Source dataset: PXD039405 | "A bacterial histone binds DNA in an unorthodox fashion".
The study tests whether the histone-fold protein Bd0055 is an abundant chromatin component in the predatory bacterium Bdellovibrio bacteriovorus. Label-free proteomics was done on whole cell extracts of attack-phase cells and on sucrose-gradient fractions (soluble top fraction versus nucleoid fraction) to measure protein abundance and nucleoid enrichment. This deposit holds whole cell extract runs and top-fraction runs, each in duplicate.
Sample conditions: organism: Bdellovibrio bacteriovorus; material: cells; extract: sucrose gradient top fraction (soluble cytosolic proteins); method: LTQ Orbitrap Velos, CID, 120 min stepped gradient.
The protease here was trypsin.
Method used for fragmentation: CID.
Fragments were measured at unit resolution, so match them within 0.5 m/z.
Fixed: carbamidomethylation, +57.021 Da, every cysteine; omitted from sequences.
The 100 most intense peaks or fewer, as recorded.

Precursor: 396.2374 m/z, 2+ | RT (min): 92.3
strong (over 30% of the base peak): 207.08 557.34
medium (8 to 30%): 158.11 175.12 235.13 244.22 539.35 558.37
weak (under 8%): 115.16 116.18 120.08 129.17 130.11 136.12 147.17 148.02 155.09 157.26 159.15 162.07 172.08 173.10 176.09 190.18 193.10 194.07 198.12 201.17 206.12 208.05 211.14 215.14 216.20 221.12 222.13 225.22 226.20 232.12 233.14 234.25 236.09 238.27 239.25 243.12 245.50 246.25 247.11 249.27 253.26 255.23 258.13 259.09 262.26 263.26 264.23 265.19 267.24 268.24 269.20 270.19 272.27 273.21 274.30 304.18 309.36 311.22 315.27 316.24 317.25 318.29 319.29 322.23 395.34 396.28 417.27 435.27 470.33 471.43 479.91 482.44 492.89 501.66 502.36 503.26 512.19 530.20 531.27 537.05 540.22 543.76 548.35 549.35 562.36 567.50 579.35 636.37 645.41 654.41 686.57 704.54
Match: SFSLLPK 99%
Modifications: none; Calculated monoisotopic mass: 790.4589 Da; Explained intensity: 58%; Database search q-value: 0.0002; Protein: D-glycerate dehydrogenase (B9G79_03370, A0A1Z3N5K1); Position in protein: 223-229; Residues the ladder does not order: S1-F2, P6-K7
Peak annotations: y2 +PK 244.22 | y4 +LL 470.33 | y5 +S 557.34 | b2 +SF 235.13 | b3 +S 322.23 | b5 +LL 548.35 | y2-H2O 226.20 | y5-H2O 539.35 | b3-H2O 304.18 | b4-H2O 417.27 | a2 207.08 | imm. F 120.08 | y4 iso1 471.43 | y5-H2O iso1 540.22 | b5 iso1 549.35 | y5 iso1 558.37